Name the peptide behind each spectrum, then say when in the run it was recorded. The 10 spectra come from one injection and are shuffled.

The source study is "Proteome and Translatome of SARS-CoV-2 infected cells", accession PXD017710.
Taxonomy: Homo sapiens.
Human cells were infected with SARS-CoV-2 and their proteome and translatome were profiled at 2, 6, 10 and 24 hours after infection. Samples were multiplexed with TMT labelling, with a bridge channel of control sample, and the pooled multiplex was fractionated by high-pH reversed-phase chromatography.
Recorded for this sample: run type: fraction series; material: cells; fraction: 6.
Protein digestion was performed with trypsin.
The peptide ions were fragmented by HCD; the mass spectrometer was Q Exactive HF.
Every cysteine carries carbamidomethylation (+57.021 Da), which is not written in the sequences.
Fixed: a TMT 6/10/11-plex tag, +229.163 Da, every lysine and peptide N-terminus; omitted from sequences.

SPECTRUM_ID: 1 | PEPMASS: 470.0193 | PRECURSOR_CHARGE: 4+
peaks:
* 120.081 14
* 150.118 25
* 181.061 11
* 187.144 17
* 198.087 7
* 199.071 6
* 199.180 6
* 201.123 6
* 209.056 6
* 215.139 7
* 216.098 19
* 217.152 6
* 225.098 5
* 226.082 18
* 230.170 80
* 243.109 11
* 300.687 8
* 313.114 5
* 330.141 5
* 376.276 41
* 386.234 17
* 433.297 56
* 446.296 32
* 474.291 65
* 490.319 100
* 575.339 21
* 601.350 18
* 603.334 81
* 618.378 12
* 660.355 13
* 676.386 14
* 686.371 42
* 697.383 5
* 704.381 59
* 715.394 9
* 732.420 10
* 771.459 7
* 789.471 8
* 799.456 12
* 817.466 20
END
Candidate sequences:
* PFETLLSQNQGGK 0.99
Ion assignments:
376.28 → y1
433.30 → y2
217.15 → y2 2+
490.32 → y3
618.38 → y4
732.42 → y5
474.29 → b2
603.33 → b3
704.38 → b4
817.47 → b5
601.35 → y4-NH3
715.39 → y5-NH3
686.37 → b4-H2O
799.46 → b5-H2O
446.30 → a2
575.34 → a3
676.39 → a4
789.47 → a5
187.14 → int. TL-CO
198.09 → int. SQ-H2O
201.12 → int. LS
215.14 → int. TL
216.10 → int. SQ
243.11 → int. QN
330.14 → int. SQN
120.08 → F immonium
230.17 → tag ion
tR = 94.6 min

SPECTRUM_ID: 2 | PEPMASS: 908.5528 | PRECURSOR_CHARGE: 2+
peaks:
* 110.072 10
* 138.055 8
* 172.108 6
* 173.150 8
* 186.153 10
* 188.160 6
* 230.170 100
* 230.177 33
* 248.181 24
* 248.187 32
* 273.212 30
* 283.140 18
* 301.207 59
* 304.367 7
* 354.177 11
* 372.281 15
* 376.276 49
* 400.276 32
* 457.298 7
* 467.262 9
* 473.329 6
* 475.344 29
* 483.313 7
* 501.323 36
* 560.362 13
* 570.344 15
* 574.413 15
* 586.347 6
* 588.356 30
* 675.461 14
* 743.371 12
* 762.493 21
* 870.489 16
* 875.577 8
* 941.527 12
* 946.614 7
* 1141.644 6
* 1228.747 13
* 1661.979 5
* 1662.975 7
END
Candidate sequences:
* AVTSPGQALSTVVK 0.99
Ion assignments:
376.28 → y1
475.34 → y2
574.41 → y3
675.46 → y4
762.49 → y5
875.58 → y6
946.61 → y7
1228.75 → y10
301.21 → b1
400.28 → b2
501.32 → b3
588.36 → b4
870.49 → b7
941.53 → b8
1141.64 → b10
483.31 → b3-H2O
570.34 → b4-H2O
273.21 → a1
372.28 → a2
473.33 → a3
560.36 → a4
283.14 → int. PGQ
354.18 → int. PGQA
467.26 → int. PGQAL
230.17 → tag ion
tR = 82.9 min

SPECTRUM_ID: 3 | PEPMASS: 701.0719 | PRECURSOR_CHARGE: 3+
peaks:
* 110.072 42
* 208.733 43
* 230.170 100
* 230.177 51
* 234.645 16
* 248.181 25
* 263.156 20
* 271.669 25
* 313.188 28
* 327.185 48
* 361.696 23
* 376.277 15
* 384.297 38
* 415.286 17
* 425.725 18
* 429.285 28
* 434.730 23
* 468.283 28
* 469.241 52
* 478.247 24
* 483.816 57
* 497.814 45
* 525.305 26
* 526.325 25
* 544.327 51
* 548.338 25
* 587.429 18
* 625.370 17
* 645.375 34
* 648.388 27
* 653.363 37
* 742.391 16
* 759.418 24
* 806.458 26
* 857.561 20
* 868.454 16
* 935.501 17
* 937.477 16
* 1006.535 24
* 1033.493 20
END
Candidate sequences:
* KVGNHTAEGTGTNK 0.99
Ion assignments:
376.28 → y1
648.39 → y4
806.46 → y6
935.50 → y7
1006.54 → y8
587.43 → b1
857.56 → b4
429.29 → b4 2+
497.81 → b5 2+
548.34 → b6 2+
110.07 → H immonium
230.17 → tag ion
tR = 12.4 min

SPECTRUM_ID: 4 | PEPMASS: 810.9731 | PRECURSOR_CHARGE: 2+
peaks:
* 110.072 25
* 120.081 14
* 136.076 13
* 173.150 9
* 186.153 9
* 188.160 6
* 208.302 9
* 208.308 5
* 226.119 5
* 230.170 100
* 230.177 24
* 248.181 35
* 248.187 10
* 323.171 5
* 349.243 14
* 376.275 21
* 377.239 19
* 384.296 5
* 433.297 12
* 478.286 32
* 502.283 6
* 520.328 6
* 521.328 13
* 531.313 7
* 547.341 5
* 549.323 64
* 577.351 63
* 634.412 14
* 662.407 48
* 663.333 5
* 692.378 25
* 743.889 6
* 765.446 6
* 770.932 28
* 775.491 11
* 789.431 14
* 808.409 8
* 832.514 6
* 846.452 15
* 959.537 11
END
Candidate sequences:
* FTAIIGPN(+0.98)GSGK 0.99
Ion assignments:
376.28 → y1
433.30 → y2
520.33 → y3
577.35 → y4
692.38 → y5
789.43 → y6
846.45 → y7
959.54 → y8
377.24 → b1
478.29 → b2
549.32 → b3
662.41 → b4
775.49 → b5
832.51 → b6
531.31 → b3-H2O
349.24 → a1
521.33 → a3
634.41 → a4
120.08 → F immonium
230.17 → tag ion
tR = 86.5 min

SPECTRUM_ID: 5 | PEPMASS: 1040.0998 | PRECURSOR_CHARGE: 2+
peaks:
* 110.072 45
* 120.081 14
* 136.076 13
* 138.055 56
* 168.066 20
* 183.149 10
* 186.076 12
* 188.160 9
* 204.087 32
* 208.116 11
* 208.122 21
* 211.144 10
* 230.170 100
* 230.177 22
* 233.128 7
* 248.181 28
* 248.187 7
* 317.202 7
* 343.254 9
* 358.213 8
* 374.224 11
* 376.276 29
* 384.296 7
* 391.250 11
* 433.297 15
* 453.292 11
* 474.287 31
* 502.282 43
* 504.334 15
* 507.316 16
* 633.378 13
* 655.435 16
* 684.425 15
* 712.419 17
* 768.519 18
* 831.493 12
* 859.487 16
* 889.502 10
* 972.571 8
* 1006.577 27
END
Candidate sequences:
* SGQPLFLTPYIEAGK 0.99
Ion assignments:
376.28 → y1
433.30 → y2
504.33 → y3
633.38 → y4
1006.58 → y7
317.20 → b1
374.22 → b2
502.28 → b3
712.42 → b5
859.49 → b6
972.57 → b7
474.29 → a3
684.43 → a5
831.49 → a6
358.21 → int. PLF
120.08 → F immonium
136.08 → Y immonium
230.17 → tag ion
tR = 116.2 min

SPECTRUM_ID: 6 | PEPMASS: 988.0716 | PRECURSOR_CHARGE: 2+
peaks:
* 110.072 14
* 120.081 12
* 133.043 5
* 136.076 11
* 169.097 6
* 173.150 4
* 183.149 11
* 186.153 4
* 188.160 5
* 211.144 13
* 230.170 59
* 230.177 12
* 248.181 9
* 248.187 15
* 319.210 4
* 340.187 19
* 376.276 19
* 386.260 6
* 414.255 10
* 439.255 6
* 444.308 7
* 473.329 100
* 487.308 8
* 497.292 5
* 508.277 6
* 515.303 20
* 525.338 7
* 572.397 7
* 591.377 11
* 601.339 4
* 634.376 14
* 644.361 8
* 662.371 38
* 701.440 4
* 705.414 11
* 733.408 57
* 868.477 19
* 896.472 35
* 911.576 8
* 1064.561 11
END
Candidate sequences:
* PSTFAYPAPLEVPK 0.99
Ion assignments:
376.28 → y1
473.33 → y2
572.40 → y3
701.44 → y4
911.58 → y6
414.26 → b2
515.30 → b3
662.37 → b4
733.41 → b5
896.47 → b6
1064.56 → b8
497.29 → b3-H2O
644.36 → b4-H2O
386.26 → a2
487.31 → a3
634.38 → a4
705.41 → a5
868.48 → a6
169.10 → int. PA
183.15 → int. PL-CO
211.14 → int. PL
340.19 → int. PLE
439.26 → int. PLEV
508.28 → int. PAPLE
120.08 → F immonium
136.08 → Y immonium
230.17 → tag ion
tR = 106.1 min

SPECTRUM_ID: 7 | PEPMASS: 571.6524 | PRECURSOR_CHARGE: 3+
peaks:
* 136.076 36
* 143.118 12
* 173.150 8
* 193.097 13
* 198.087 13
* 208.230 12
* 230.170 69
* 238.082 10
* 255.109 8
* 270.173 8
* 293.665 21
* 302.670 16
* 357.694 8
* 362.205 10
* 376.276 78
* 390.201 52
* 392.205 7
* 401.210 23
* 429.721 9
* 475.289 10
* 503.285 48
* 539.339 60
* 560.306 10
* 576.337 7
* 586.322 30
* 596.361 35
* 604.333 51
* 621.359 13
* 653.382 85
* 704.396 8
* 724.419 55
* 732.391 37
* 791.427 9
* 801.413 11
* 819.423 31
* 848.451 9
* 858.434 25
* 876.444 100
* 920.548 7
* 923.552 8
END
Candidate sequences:
* CLTQSGIAGGYK 0.99
Ion assignments:
376.28 → y1
539.34 → y2
270.17 → y2 2+
596.36 → y3
653.38 → y4
724.42 → y5
390.20 → b1
503.29 → b2
604.33 → b3
732.39 → b4
819.42 → b5
876.44 → b6
586.32 → b3-H2O
801.41 → b5-H2O
858.43 → b6-H2O
362.21 → a1
475.29 → a2
576.34 → a3
704.40 → a4
791.43 → a5
848.45 → a6
136.08 → Y immonium
230.17 → tag ion
tR = 58.2 min

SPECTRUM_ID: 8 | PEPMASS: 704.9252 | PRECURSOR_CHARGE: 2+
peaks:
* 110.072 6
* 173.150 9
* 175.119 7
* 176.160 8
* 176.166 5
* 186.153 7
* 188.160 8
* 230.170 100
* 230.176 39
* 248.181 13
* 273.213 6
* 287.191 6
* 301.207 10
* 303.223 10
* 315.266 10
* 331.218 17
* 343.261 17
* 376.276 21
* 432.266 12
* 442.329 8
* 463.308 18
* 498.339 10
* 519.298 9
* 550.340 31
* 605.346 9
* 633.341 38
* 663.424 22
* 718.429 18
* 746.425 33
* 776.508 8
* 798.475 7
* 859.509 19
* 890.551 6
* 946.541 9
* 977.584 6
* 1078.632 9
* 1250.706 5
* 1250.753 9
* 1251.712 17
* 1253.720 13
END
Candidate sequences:
* TTSNLLSSK 0.99
Ion assignments:
376.28 → y1
463.31 → y2
550.34 → y3
663.42 → y4
776.51 → y5
890.55 → y6
977.58 → y7
1078.63 → y8
331.22 → b1
432.27 → b2
519.30 → b3
633.34 → b4
746.43 → b5
859.51 → b6
946.54 → b7
303.22 → a1
605.35 → a4
718.43 → a5
230.17 → tag ion
tR = 50.5 min

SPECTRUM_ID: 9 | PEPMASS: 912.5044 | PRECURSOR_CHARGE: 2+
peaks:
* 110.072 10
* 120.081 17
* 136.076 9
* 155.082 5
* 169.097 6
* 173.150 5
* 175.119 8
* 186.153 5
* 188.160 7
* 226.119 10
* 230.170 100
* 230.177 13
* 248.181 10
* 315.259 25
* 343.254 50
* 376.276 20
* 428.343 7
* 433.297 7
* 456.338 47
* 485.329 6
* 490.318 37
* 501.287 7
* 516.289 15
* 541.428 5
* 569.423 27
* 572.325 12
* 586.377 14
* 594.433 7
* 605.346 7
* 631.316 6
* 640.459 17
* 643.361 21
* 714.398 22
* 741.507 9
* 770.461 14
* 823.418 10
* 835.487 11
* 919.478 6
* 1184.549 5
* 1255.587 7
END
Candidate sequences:
* LLLATMESMN(+0.98)GGK 0.99
Ion assignments:
376.28 → y1
433.30 → y2
490.32 → y3
605.35 → y4
823.42 → y6
1184.55 → y9
1255.59 → y10
343.25 → b1
456.34 → b2
569.42 → b3
640.46 → b4
741.51 → b5
315.26 → a1
428.34 → a2
541.43 → a3
230.17 → tag ion
tR = 124.1 min

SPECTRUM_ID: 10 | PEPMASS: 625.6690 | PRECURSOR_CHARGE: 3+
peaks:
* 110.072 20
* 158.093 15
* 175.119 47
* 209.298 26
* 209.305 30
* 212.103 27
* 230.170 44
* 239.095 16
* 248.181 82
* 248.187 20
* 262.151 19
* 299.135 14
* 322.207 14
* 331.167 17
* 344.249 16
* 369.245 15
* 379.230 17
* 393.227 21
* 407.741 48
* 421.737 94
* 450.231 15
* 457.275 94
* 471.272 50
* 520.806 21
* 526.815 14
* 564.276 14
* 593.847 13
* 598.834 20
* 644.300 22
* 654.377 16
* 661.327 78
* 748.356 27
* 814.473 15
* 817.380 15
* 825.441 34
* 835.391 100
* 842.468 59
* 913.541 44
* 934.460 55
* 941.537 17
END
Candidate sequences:
* RPTSNGVVSSPNSTSR 0.99
Ion assignments:
175.12 → y1
262.15 → y2
450.23 → y4
564.28 → y5
661.33 → y6
331.17 → y6 2+
748.36 → y7
835.39 → y8
934.46 → y9
393.23 → b5 2+
842.47 → b6
421.74 → b6 2+
941.54 → b7
471.27 → b7 2+
520.81 → b8 2+
158.09 → y1-NH3
644.30 → y6-NH3
817.38 → y8-H2O
654.38 → b4-NH3
825.44 → b6-NH3
598.83 → b10-H2O 2+
814.47 → a6
913.54 → a7
212.10 → int. PN
299.14 → int. SPN
230.17 → tag ion
tR = 12.1 min